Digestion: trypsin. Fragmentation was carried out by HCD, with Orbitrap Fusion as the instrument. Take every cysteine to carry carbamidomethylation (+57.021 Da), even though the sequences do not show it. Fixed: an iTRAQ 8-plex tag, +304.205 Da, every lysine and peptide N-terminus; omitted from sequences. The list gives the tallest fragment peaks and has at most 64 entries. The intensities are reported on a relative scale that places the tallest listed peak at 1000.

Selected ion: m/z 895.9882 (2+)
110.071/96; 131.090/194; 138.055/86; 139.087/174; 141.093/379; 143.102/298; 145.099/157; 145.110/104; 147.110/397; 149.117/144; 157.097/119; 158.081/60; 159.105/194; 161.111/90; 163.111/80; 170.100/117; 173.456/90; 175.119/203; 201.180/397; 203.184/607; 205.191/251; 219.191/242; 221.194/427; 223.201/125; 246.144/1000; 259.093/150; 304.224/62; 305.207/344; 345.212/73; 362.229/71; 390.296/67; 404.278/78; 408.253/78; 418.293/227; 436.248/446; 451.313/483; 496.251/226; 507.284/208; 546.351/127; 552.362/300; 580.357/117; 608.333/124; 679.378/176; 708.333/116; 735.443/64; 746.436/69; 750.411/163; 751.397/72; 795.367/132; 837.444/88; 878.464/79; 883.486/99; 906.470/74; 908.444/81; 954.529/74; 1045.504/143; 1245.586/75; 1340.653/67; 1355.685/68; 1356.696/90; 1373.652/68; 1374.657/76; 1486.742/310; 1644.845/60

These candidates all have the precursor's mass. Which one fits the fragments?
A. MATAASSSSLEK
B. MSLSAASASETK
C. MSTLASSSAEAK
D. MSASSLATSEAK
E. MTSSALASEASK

It is A, MATAASSSSLEK. Per candidate, the matched b and y ions number 10 for A, 4 for B, 3 for C, 3 for D and 3 for E.

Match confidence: 0.99
Peak identities: 408.253 [a1], 436.248 [b1], 451.313 [y1], 507.284 [b2], 580.357 [y2], 608.333 [b3], 679.378 [b4], 750.411 [b5], 837.444 [b6], 906.470 [b7-H2O], 954.529 [y6], 1340.653 [b11]